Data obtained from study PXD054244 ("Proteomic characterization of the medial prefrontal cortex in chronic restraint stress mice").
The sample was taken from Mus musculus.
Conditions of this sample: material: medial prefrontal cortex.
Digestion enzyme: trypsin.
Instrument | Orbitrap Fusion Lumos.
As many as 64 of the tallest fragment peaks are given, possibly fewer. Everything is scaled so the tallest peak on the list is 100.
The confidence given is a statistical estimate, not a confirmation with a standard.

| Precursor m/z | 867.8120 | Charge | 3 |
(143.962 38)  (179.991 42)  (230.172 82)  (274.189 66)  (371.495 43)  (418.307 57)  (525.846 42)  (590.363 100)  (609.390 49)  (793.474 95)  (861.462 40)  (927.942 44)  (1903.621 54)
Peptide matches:
#1 [TMTpro]-LK[TMTpro]AEEPSGADDSPSGTK[TMTpro] (90%)
Molecular formula: C93[13C]21H188N22[15N]6O39 | Protein match: Zinc finger CCCH domain-containing protein 11A (Zc3h11a, Q6NZF1) | Location: 356-372 | Observed mass: 2600.414 Da
Peak assignments: 525.846 -> b4(2+); 590.363 -> b5(2+); 609.390 -> y3; 793.474 -> y5; 861.462 -> b11(2+)